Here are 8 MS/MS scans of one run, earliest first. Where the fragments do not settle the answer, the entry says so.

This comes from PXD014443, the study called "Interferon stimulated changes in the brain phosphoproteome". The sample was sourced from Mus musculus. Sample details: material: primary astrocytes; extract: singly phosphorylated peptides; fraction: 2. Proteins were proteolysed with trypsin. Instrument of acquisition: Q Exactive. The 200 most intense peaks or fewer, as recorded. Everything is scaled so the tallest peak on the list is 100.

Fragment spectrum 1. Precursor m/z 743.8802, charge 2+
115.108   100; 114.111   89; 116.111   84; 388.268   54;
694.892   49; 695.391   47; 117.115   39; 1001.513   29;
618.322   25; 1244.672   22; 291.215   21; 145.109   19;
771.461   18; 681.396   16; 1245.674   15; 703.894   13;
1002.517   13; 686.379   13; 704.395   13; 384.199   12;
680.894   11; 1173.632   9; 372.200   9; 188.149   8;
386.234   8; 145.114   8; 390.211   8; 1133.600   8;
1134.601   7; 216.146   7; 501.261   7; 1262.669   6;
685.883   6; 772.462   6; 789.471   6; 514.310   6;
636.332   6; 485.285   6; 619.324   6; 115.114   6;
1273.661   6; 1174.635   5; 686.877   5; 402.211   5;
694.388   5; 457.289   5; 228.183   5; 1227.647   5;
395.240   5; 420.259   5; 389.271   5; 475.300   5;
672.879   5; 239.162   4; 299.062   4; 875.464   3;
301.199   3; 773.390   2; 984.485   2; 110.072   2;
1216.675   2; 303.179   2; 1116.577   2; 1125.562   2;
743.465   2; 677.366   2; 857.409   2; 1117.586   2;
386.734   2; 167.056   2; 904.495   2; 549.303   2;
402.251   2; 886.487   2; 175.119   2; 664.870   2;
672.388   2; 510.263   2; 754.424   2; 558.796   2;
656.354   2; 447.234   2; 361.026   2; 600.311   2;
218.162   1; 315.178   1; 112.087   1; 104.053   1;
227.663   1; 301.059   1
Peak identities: 291.22 -> y1 +K[+144.1021] | 388.27 -> y2 +P | 216.15 -> b1 +[+144.1021]-A | 303.18 -> b2 +S | 390.21 -> b3 +S | 618.32 -> b5 +LD | 875.46 -> b7 +TR | 457.29 -> y3-H3PO4 | 514.31 -> y4-H3PO4 | 771.46 -> y6-H3PO4 | 386.23 -> y6-H3PO4^2 | 886.49 -> y7-H3PO4 | 1173.63 -> y10-H3PO4 | 372.20 -> b3-H2O | 485.29 -> b4-H2O | 600.31 -> b5-H2O | 1001.51 -> b9-H3PO4 | 501.26 -> b9-H3PO4^2 | 188.15 -> a1 | 694.89 -> prec-H3PO4^2 | 315.18 -> internal-TRG | 112.09 -> imm(R-NH3) | 145.11 -> whole tag | 114.11 -> reporter | 115.11 -> reporter | 115.11 -> reporter | 116.11 -> reporter | 117.12 -> reporter | 386.73 -> y6-H3PO4^2 iso1 | 389.27 -> y2 iso1 | 619.32 -> b5 iso1 | 695.39 -> prec-H3PO4^2 iso1 | 772.46 -> y6-H3PO4 iso1 | 1002.52 -> b9-H3PO4 iso1 | 1174.64 -> y10-H3PO4 iso1
Ranking:
  [+144.1021]-ASSLDTRGS[+79.9663]PK[+144.1021] (confidence 0.95)

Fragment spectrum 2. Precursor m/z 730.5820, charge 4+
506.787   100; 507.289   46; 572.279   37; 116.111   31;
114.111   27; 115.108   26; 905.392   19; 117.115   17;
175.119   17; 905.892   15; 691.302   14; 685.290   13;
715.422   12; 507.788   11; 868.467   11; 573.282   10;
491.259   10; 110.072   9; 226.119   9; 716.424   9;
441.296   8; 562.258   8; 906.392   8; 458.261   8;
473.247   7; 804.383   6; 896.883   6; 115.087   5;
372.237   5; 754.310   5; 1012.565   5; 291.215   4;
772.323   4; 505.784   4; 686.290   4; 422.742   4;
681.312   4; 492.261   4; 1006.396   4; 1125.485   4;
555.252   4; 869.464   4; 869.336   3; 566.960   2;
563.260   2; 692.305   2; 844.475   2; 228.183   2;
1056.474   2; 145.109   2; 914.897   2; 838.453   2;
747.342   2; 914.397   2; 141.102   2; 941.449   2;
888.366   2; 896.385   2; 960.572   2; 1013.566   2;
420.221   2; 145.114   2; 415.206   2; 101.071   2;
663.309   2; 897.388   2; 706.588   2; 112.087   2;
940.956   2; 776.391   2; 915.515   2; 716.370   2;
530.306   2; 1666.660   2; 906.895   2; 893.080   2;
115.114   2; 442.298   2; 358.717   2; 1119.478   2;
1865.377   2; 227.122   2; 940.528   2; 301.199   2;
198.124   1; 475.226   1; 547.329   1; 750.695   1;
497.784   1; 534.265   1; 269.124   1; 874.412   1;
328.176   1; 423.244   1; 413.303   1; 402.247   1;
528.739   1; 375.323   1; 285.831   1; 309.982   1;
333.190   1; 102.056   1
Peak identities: 175.12 -> y1 +R | 475.23 -> y4 +GNE | 572.28 -> y5 +P | 844.48 -> y6 +K[+144.1021] | 422.74 -> y6^2 | 915.52 -> y7 +A | 458.26 -> y7^2 | 1012.57 -> y8 +P | 506.79 -> y8^2 | 562.26 -> b5 | 691.30 -> b6 +E | 804.38 -> b7 +L | 1056.47 -> b9 +HD | 528.74 -> b9^2 | 555.25 -> y5-NH3 | 497.78 -> y8-H2O^2 | 940.96 -> y16-H3PO4^2 | 328.18 -> b3-H2O | 415.21 -> b4-H2O | 1125.49 -> b10-H3PO4 | 747.34 -> b13-H3PO4^2 | 905.39 -> b16-H3PO4^2 | 534.27 -> a5 | 663.31 -> a6 | 776.39 -> a7 | 269.12 -> internal-PGN | 441.30 -> internal-PAK[+144.1021] | 685.29 -> internal-PRDNSD | 102.06 -> imm(E) | 110.07 -> imm(H) | 112.09 -> imm(R-NH3) | 145.11 -> whole tag | 114.11 -> reporter | 115.11 -> reporter | 115.11 -> reporter | 116.11 -> reporter | 117.12 -> reporter | 423.24 -> y6^2 iso1 | 442.30 -> internal-PAK[+144.1021] iso1 | 507.29 -> y8^2 iso1 | 507.79 -> y8^2 iso2 | 563.26 -> b5 iso1 | 573.28 -> y5 iso1 | 686.29 -> internal-PRDNSD iso1 | 692.31 -> b6 iso1 | 905.89 -> b16-H3PO4^2 iso1 | 906.39 -> b16-H3PO4^2 iso2 | 906.90 -> b16-H3PO4^2 iso3 | 941.45 -> y16-H3PO4^2 iso1 | 1013.57 -> y8 iso1
Ranking:
  [+144.1021]-GGSSEELHDS[+79.9663]PRDNSDPAK[+144.1021]PGNER (confidence 0.98)

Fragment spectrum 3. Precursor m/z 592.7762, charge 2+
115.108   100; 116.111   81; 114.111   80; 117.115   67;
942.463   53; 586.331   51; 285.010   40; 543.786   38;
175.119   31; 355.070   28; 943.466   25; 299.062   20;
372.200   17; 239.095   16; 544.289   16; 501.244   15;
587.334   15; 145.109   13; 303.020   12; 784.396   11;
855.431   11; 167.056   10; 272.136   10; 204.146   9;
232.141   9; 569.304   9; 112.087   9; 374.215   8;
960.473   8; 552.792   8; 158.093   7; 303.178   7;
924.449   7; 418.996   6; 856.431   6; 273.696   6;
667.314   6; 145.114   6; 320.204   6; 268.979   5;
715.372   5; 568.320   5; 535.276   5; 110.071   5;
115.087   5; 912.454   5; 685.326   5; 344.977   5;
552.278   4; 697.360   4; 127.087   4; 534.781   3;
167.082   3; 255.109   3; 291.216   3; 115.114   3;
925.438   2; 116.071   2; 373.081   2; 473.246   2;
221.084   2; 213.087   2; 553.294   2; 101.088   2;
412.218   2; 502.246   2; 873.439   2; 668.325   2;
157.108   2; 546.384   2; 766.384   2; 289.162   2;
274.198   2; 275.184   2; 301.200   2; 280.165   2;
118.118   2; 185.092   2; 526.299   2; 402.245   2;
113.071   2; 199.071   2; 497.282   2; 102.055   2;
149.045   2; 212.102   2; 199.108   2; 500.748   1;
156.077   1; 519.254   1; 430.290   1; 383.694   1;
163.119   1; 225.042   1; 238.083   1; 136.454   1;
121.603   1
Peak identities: 175.12 -> y1 +R | 289.16 -> y2 +N | 402.25 -> y3 +L | 586.33 -> y5 +PS | 715.37 -> y6 +E | 232.14 -> b1 +[+144.1021]-S | 303.18 -> b2 +A | 157.11 -> y1-H2O | 158.09 -> y1-NH3 | 272.14 -> y2-NH3 | 568.32 -> y5-H2O | 569.30 -> y5-NH3 | 697.36 -> y6-H2O | 784.40 -> y7-H3PO4 | 855.43 -> y8-H3PO4 | 372.20 -> b3-H3PO4 | 501.24 -> b4-H3PO4 | 685.33 -> b6-H3PO4 | 912.45 -> b8-H3PO4 | 204.15 -> a1 | 275.18 -> a2 | 543.79 -> prec-H3PO4^2 | 167.08 -> internal-PS-H2O | 185.09 -> internal-PS | 412.22 -> internal-PSLN | 102.06 -> imm(E) | 112.09 -> imm(R-NH3) | 145.11 -> whole tag | 114.11 -> reporter | 115.11 -> reporter | 115.11 -> reporter | 116.11 -> reporter | 117.12 -> reporter | 118.12 -> reporter iso1 | 502.25 -> b4-H3PO4 iso1 | 544.29 -> prec-H3PO4^2 iso1 | 587.33 -> y5 iso1 | 856.43 -> y8-H3PO4 iso1
Ranking:
  [+144.1021]-SAS[+79.9663]EPSLNR (confidence 0.99)

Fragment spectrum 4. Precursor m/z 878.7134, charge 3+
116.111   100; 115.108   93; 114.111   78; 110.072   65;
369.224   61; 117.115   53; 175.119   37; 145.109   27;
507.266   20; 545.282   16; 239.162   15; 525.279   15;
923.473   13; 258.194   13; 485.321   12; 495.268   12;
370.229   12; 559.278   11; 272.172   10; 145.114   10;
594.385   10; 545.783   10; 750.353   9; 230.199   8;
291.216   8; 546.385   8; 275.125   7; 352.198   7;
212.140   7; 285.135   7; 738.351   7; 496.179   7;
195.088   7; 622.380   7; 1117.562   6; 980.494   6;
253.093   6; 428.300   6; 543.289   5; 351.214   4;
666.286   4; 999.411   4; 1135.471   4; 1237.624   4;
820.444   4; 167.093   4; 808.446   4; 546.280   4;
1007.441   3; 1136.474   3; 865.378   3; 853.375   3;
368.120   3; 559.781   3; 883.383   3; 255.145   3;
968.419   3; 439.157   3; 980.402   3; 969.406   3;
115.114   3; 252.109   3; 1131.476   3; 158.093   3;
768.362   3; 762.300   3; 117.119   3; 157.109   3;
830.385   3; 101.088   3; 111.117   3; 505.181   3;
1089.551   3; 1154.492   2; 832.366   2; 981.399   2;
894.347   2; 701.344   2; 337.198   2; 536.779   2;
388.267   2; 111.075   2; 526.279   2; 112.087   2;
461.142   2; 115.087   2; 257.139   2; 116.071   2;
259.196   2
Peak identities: 175.12 -> y1 +R | 272.17 -> y2 +P | 369.22 -> y3 +P | 258.19 -> b1 +[+144.1021]-L | 428.30 -> b3 +LG | 485.32 -> b4 +G | 622.38 -> b5 +H | 808.45 -> b7 +GE | 923.47 -> b8 +D | 980.49 -> b9 +G | 559.28 -> b10^2 +H | 701.34 -> b12^2 +FH | 157.11 -> y1-H2O | 158.09 -> y1-NH3 | 255.15 -> y2-NH3 | 351.21 -> y3-H2O | 352.20 -> y3-NH3 | 525.28 -> y5-H3PO4 | 768.36 -> y7-H3PO4 | 883.38 -> y8-H3PO4 | 1135.47 -> y10-H3PO4 | 230.20 -> a1 | 594.39 -> a5 | 167.09 -> internal-GH-CO | 195.09 -> internal-GH | 252.11 -> internal-GGH | 253.09 -> internal-HD | 257.14 -> internal-HF-CO | 275.13 -> internal-HH | 285.14 -> internal-HF | 368.12 -> internal-HDD | 439.16 -> internal-HGED | 496.18 -> internal-HDDQ | 505.18 -> internal-HHDD | 110.07 -> imm(H) | 112.09 -> imm(R-NH3) | 145.11 -> whole tag | 114.11 -> reporter | 115.11 -> reporter | 115.11 -> reporter | 116.11 -> reporter | 117.12 -> reporter | 117.12 -> reporter | 111.08 -> imm(H) iso1 | 259.20 -> b1 iso1 | 370.23 -> y3 iso1 | 526.28 -> y5-H3PO4 iso1 | 559.78 -> b10^2 iso1 | 1136.47 -> y10-H3PO4 iso1
Ranking:
  [+144.1021]-LLGGHGEDGHFHHDDQDSS[+79.9663]PPR (confidence 0.90)
  [+144.1021]-LLGGHGEDGHFHHDDQDS[+79.9663]SPPR (confidence 0.10)
The doubt is over which residue is modified.

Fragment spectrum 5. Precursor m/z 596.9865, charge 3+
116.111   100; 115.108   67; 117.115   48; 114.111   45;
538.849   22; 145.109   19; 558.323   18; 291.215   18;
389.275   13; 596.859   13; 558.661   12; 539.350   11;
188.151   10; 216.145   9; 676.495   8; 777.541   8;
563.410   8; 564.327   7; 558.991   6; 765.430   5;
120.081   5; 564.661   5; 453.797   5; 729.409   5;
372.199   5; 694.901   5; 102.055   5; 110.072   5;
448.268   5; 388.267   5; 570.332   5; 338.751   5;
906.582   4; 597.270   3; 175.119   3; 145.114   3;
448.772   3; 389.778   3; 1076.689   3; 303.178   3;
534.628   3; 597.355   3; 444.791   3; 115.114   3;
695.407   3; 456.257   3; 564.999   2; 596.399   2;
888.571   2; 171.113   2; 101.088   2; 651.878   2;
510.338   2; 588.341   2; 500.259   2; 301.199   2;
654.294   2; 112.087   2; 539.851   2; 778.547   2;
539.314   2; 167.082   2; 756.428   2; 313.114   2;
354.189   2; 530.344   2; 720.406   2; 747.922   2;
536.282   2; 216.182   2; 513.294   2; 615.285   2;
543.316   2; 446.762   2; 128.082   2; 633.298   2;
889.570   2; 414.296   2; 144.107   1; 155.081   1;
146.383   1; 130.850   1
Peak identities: 291.22 -> y1 +K[+144.1021] | 563.41 -> y2 +K[+144.1021] | 676.50 -> y3 +L | 338.75 -> y3^2 | 777.54 -> y4 +T | 389.28 -> y4^2 | 906.58 -> y5 +E | 453.80 -> y5^2 | 510.34 -> y6^2 +L | 1076.69 -> y7 +G | 538.85 -> y7^2 | 216.15 -> b1 +[+144.1021]-A | 303.18 -> b2 +S | 888.57 -> y5-H2O | 444.79 -> y5-H2O^2 | 651.88 -> y9-NH3^2 | 694.90 -> y10-H3PO4^2 | 372.20 -> b3-H3PO4 | 500.26 -> b4-H3PO4 | 615.29 -> b5-H3PO4 | 188.15 -> a1 | 564.33 -> prec-H3PO4^3 | 171.11 -> internal-GL | 102.06 -> imm(E) | 145.11 -> whole tag | 114.11 -> reporter | 115.11 -> reporter | 115.11 -> reporter | 116.11 -> reporter | 117.12 -> reporter | 389.78 -> y4^2 iso1 | 539.35 -> y7^2 iso1 | 539.85 -> y7^2 iso2 | 564.66 -> prec-H3PO4^3 iso1 | 565.00 -> prec-H3PO4^3 iso2 | 695.41 -> y10-H3PO4^2 iso1 | 778.55 -> y4 iso1 | 889.57 -> y5-H2O iso1
Ranking:
  [+144.1021]-ASS[+79.9663]QDGLETLK[+144.1021]K[+144.1021] (confidence 0.99)

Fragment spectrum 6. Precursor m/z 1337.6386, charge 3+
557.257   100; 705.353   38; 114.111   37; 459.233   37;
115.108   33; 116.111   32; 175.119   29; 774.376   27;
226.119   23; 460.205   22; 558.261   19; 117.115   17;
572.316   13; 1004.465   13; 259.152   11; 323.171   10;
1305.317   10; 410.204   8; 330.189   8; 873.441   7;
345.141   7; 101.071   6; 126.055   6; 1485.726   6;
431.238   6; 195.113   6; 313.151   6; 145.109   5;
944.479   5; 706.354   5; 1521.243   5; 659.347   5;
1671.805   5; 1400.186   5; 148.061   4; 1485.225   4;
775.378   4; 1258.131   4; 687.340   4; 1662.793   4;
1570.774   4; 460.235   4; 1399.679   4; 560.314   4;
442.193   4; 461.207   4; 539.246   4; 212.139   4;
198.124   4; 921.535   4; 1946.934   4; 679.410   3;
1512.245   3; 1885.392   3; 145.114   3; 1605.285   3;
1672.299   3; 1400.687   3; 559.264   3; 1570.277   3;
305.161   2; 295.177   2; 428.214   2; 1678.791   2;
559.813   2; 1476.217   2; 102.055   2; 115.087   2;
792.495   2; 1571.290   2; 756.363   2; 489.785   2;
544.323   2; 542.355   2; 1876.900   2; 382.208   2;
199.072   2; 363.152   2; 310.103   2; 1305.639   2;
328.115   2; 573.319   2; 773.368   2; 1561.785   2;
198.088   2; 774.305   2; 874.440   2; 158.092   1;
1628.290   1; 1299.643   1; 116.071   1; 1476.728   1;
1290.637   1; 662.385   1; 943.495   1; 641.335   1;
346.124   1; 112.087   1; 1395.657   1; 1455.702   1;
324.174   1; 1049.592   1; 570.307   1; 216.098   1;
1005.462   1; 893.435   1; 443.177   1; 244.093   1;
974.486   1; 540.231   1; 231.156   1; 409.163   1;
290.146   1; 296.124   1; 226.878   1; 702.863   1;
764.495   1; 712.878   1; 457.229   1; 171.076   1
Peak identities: 175.12 -> y1 +R | 290.15 -> y2 +D | 705.35 -> y7 | 1004.47 -> y10 +PSD | 702.86 -> y13^2 +AGK[+144.1021] | 1876.90 -> y34^2 | 259.15 -> b1 +[+144.1021]-N | 330.19 -> b2 +A | 459.23 -> b3 +E | 572.32 -> b4 +I | 659.35 -> b5 +S | 774.38 -> b6 +D | 873.44 -> b7 +V | 944.48 -> b8 +A | 158.09 -> y1-NH3 | 687.34 -> y7-H2O | 1258.13 -> y23-H3PO4^2 | 1485.23 -> y27-H3PO4^2 | 1570.28 -> y29-H3PO4^2 | 641.34 -> b5-H2O | 756.36 -> b6-H2O | 1290.64 -> b23-H3PO4^2 | 231.16 -> a1 | 431.24 -> a3 | 544.32 -> a4 | 198.09 -> internal-QS-H2O | 216.10 -> internal-QS | 345.14 -> internal-EQS | 442.19 -> internal-PEQS | 101.07 -> imm(Q) | 102.06 -> imm(E) | 112.09 -> imm(R-NH3) | 145.11 -> whole tag | 114.11 -> reporter | 115.11 -> reporter | 116.11 -> reporter | 117.12 -> reporter | 460.24 -> b3 iso1 | 573.32 -> b4 iso1 | 706.35 -> y7 iso1 | 775.38 -> b6 iso1 | 874.44 -> b7 iso1 | 1005.46 -> y10 iso1 | 1485.73 -> y27-H3PO4^2 iso1 | 1570.77 -> y29-H3PO4^2 iso1
Ranking:
  [+144.1021]-NAEISDVAPVEETRELS[+79.9663]PEQSTAGK[+144.1021]PSDGSSALDR (confidence 0.65)
  [+144.1021]-NAEISDVAPVEET[+79.9663]RELSPEQSTAGK[+144.1021]PSDGSSALDR (confidence 0.10)
  [+144.1021]-NAEISDVAPVEETRELSPEQS[+79.9663]TAGK[+144.1021]PSDGSSALDR (confidence 0.10)
  [+144.1021]-NAEISDVAPVEETRELSPEQST[+79.9663]AGK[+144.1021]PSDGSSALDR (confidence 0.05)
The doubt is over which residue is modified.

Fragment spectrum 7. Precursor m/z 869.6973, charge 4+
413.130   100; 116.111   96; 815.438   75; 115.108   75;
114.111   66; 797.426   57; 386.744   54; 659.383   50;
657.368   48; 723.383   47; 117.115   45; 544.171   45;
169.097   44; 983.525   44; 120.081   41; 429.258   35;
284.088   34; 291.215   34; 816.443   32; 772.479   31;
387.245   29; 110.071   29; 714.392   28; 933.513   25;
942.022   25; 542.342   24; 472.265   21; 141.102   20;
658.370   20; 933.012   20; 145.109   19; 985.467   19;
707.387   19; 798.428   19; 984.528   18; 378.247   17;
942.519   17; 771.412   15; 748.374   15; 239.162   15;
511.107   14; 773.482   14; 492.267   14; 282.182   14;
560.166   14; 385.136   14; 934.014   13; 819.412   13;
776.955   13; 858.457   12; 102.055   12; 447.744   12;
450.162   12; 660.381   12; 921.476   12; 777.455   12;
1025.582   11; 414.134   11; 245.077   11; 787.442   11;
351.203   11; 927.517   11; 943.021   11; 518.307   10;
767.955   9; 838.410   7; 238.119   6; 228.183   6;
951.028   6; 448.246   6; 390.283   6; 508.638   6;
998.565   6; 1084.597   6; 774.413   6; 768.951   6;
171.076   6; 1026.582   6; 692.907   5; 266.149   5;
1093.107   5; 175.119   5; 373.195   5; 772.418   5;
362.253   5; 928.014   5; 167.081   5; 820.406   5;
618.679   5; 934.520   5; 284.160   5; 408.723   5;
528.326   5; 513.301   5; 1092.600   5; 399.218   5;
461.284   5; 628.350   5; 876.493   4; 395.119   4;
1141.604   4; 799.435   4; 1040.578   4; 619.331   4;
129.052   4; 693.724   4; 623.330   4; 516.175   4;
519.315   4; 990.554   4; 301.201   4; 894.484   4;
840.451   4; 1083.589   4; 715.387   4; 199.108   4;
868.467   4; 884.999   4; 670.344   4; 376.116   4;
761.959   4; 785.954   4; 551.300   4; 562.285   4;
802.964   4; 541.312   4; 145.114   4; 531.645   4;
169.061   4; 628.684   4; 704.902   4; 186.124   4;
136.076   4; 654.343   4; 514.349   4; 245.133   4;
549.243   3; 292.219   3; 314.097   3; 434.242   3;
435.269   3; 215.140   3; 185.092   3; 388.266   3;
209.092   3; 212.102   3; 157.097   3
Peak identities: 291.22 -> y1 +K[+144.1021] | 390.28 -> y2 +V | 772.48 -> y5 +PRE | 386.74 -> y5^2 | 562.29 -> y8^2 +PSS[+79.9663] | 819.41 -> y28^4 | 429.26 -> b3 +[+144.1021]-GLN | 542.34 -> b4 +L | 657.37 -> b5 +D | 714.39 -> b6 +G | 815.44 -> b7 +T | 983.53 -> b9 +PA | 1025.58 -> y8-H3PO4 | 513.30 -> y8-H3PO4^2 | 692.91 -> y10-H3PO4^2 | 776.96 -> y12-H3PO4^2 | 951.03 -> y16-H3PO4^2 | 797.43 -> b7-H2O | 894.48 -> b8-H2O | 514.35 -> a4 | 787.44 -> a7 | 282.18 -> internal-PAL | 528.33 -> internal-PASK[+144.1021] | 102.06 -> imm(E) | 120.08 -> imm(F) | 145.11 -> whole tag | 114.11 -> reporter | 115.11 -> reporter | 116.11 -> reporter | 117.12 -> reporter | 292.22 -> y1 iso1 | 387.25 -> y5^2 iso1 | 658.37 -> b5 iso1 | 773.48 -> y5 iso1 | 777.46 -> y12-H3PO4^2 iso1 | 798.43 -> b7-H2O iso1 | 799.44 -> b7-H2O iso2 | 816.44 -> b7 iso1 | 984.53 -> b9 iso1 | 1026.58 -> y8-H3PO4 iso1
Ranking:
  [+144.1021]-GLNLDGTPALS[+79.9663]TLGGFSPASK[+144.1021]PSS[+79.9663]PREVK[+144.1021] (confidence 0.40)
  [+144.1021]-GLNLDGTPALST[+79.9663]LGGFSPASK[+144.1021]PSS[+79.9663]PREVK[+144.1021] (confidence 0.30)
  [+144.1021]-GLNLDGTPALSTLGGFS[+79.9663]PASK[+144.1021]PSS[+79.9663]PREVK[+144.1021] (confidence 0.15)
The doubt is over which residue is modified.

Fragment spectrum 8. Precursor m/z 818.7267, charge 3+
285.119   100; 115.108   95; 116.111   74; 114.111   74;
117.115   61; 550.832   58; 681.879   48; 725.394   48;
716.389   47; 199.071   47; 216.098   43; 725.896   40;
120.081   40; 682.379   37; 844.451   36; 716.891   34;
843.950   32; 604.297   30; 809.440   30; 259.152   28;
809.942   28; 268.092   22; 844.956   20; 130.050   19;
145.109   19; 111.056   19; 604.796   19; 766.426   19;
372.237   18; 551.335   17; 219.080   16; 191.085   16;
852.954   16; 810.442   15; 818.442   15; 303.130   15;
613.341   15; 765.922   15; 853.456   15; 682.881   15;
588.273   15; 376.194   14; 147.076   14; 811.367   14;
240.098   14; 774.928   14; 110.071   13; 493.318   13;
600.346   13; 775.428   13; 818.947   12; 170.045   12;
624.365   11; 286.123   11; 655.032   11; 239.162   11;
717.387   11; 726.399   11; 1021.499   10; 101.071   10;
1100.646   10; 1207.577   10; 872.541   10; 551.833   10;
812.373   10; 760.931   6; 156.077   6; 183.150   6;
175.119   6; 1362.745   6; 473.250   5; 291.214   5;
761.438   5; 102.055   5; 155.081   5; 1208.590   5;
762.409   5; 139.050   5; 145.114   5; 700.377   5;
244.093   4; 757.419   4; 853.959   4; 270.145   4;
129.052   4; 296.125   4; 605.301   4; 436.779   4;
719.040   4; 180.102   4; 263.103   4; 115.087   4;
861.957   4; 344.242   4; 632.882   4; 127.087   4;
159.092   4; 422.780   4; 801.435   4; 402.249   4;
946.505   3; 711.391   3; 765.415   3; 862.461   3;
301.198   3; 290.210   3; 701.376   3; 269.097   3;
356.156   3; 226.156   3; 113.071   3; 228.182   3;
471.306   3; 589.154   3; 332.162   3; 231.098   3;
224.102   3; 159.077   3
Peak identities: 147.08 -> y1 +Q | 259.15 -> b1 +[+144.1021]-N | 372.24 -> b2 +I | 471.31 -> b3 +V | 600.35 -> b4 +E | 872.54 -> b5 +K[+144.1021] | 436.78 -> b5^2 | 493.32 -> b6^2 +I | 1100.65 -> b7 +D | 550.83 -> b7^2 | 624.37 -> b8^2 +F | 1362.75 -> b9 +D | 681.88 -> b9^2 | 725.39 -> b10^2 +S | 774.93 -> b11^2 +V | 861.96 -> b13^2 +SS | 130.05 -> y1-NH3 | 216.10 -> y2-H3PO4 | 303.13 -> y3-H3PO4 | 716.39 -> b10-H2O^2 | 765.92 -> b11-H2O^2 | 809.44 -> b12-H2O^2 | 852.95 -> b13-H2O^2 | 344.24 -> a2 | 159.08 -> internal-AS | 191.09 -> internal-M[+15.9949]A-CO | 219.08 -> internal-M[+15.9949]A | 263.10 -> internal-DF | 332.16 -> internal-IM[+15.9949]A | 402.25 -> internal-EK[+144.1021] | 101.07 -> imm(Q) | 102.06 -> imm(E) | 120.08 -> imm(F) | 145.11 -> whole tag | 114.11 -> reporter | 115.11 -> reporter | 116.11 -> reporter | 117.12 -> reporter | 551.34 -> b7^2 iso1 | 551.83 -> b7^2 iso2 | 682.38 -> b9^2 iso1 | 682.88 -> b9^2 iso2 | 716.89 -> b10-H2O^2 iso1 | 717.39 -> b10-H2O^2 iso2 | 725.90 -> b10^2 iso1 | 726.40 -> b10^2 iso2 | 766.43 -> b11-H2O^2 iso1 | 775.43 -> b11^2 iso1 | 809.94 -> b12-H2O^2 iso1 | 810.44 -> b12-H2O^2 iso2 | 853.46 -> b13-H2O^2 iso1 | 853.96 -> b13-H2O^2 iso2 | 862.46 -> b13^2 iso1
Ranking:
  [+144.1021]-NIVEK[+144.1021]IDFDSVSSIM[+15.9949]ASS[+79.9663]Q (confidence 0.75)
  [+144.1021]-NIVEK[+144.1021]IDFDS[+79.9663]VSSIM[+15.9949]ASSQ (confidence 0.10)
  [+144.1021]-NIVEK[+144.1021]IDFDSVS[+79.9663]SIM[+15.9949]ASSQ (confidence 0.10)
The doubt is over which residue is modified.